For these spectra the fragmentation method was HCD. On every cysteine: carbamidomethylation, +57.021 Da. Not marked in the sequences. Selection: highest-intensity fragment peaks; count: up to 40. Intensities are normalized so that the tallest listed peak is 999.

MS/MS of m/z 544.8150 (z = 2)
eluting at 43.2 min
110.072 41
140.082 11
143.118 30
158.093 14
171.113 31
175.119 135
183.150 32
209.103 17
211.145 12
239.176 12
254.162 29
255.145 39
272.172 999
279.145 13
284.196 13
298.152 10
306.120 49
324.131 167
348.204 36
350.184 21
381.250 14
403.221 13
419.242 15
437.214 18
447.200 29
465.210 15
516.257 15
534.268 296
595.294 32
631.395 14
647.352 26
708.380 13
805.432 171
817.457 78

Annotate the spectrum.
imm(H) 110.072, a2 143.118, y1-NH3 158.093, b2 171.113, y1 175.119, int IP-CO 183.150, int HA 209.103, int IP 211.145, y2-H2O 254.162, y2-NH3 255.145, y2 272.172, b3 284.196, y5++ 298.152, int HAD 324.131, int PIH 348.204, b4 381.250, y7++ 403.221, int PIHA 419.242, int IHAD 437.214, int PIHAD 534.268, y5 595.294, b6 631.395, y6 708.380, y7 805.432, b8 817.457

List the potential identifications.
1. GLIPIHADPR (almost certain, 99%)

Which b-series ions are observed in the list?
b2, b3, b4, b6 and b8.

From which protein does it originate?
DNA-directed RNA polymerases I and III subunit RPAC1 (POLR1C, O15160), residues 111 to 120.

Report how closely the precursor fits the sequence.
The expected m/z is 544.8142, making the error +1.5 ppm.